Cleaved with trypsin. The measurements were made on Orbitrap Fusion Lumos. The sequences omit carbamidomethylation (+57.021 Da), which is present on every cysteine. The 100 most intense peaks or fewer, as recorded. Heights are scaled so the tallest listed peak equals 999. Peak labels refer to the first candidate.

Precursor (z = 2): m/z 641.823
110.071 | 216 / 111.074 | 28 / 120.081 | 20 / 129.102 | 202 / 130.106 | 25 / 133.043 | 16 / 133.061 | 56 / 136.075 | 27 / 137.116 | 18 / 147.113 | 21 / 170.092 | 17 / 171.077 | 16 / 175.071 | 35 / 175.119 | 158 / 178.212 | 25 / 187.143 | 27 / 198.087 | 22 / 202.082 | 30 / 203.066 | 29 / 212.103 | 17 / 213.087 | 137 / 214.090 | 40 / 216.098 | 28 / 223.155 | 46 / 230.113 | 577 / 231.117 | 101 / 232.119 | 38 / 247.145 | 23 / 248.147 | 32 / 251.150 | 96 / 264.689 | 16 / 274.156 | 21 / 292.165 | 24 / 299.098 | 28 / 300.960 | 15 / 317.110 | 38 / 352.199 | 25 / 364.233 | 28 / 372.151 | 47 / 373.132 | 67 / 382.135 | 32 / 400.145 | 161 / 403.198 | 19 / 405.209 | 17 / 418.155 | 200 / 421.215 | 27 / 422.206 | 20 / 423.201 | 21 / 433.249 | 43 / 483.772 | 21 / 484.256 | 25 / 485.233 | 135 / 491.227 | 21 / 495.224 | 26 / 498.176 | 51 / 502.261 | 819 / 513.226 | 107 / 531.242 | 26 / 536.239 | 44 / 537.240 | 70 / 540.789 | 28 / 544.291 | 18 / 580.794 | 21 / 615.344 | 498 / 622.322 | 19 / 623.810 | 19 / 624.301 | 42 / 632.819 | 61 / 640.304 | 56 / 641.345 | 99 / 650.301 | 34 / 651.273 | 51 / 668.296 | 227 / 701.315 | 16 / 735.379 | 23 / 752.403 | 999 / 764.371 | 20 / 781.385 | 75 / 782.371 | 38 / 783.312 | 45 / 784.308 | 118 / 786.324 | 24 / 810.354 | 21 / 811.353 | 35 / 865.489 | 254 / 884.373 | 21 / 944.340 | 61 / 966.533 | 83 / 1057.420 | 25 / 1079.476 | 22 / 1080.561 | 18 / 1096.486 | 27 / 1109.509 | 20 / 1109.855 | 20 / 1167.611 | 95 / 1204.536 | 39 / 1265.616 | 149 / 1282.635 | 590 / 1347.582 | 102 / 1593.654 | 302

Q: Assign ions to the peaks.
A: 175.119 = y1 +R, 405.209 = y3 +TE, 502.261 = y4 +P, 615.344 = y5 +L, 752.403 = y6 +H, 865.489 = y7 +L, 433.249 = y7^2+, 966.533 = y8 +T, 483.772 = y8^2+, 540.789 = y9^2+ +N, 1167.611 = y10 +S, 203.066 = b2 +DS, 317.110 = b3 +N, 418.155 = b4 +T, 531.242 = b5 +L, 668.296 = b6 +H, 781.385 = b7 +L, 484.256 = y4-18, 485.233 = y4-17, 735.379 = y6-17, 299.098 = b3-18, 400.145 = b4-18, 513.226 = b5-18, 651.273 = b6-17, 175.071 = a2, 640.304 = a6, 632.819 = precursor-18^2+, 1282.635 = precursor, 198.087 = internal NT-18, 202.082 = internal SN, 216.098 = internal NT, 223.155 = internal LH-28, 251.150 = internal LH, 352.199 = internal TLH, 364.233 = internal LHL, 110.071 = imm. H, 111.074 = imm. H isotope

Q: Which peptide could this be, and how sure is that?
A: DSNTLHLPTER - very high

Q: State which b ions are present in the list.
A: b2, b3, b4, b5, b6 and b7.